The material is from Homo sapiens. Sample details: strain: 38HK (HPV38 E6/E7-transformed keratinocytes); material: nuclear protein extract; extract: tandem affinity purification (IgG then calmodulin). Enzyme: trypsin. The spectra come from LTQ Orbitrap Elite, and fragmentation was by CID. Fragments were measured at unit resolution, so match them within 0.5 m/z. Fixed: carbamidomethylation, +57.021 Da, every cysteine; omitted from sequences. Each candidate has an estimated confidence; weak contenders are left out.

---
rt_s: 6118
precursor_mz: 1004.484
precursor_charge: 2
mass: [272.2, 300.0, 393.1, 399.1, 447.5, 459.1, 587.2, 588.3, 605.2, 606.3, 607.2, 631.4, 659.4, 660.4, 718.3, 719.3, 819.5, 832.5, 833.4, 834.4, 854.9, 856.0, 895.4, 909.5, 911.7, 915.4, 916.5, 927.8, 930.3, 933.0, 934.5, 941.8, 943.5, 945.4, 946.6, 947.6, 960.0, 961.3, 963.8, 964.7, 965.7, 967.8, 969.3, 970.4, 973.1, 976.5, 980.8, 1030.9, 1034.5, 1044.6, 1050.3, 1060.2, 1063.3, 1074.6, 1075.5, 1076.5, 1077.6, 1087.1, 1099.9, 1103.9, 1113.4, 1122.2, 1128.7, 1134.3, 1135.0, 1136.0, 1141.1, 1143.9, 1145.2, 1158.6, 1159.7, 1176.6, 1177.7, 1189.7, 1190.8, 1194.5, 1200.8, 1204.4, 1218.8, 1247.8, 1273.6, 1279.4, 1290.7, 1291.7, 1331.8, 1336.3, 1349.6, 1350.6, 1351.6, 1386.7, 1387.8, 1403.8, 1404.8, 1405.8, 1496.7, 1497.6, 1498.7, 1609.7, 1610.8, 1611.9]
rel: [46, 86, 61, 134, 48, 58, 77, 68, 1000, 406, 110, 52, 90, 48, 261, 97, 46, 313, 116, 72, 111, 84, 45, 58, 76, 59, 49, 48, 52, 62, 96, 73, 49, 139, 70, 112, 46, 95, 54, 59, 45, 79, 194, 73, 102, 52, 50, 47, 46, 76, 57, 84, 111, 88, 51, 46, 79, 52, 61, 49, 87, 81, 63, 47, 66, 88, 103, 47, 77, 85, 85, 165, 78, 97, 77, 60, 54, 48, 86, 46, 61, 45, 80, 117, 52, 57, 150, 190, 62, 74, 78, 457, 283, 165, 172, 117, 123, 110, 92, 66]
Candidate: WLVLFCDEINLPDMDK
How sure: near certain
Other contenders: none close
Monoisotopic mass: 2006.9482 Da; Explained intensity: 53%; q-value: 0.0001; Precursor neutral mass: 2006.953 Da
Annotated peaks: 605.2 -> y5, 1403.8 -> b11, 606.3 -> y5+i, 832.5 -> y7, 1404.8 -> b11+i, 718.3 -> y6, 1496.7 -> y12, 1176.6 -> b9, 1349.6 -> y11, 945.4 -> y8, 1497.6 -> y12+i, 833.4 -> y7+i, 854.9 -> y14(2+), 1609.7 -> y13, 1189.7 -> y10, 719.3 -> y6+i, 934.5 -> b7, 1610.8 -> y13+i, 659.4 -> b5, 1074.6 -> y9, 300.0 -> b2, 1158.6 -> b9-18, 1290.7 -> b10, 1177.7 -> b9+i, 1387.8 -> b11-17+i, 1190.8 -> y10+i, 587.2 -> y5-18, 1386.7 -> b11-17, 946.6 -> y8+i, 1273.6 -> b10-17, 393.1 -> y3, 631.4 -> a5, 1075.5 -> y9+i, 660.4 -> b5+i, 272.2 -> a2, 819.5 -> b6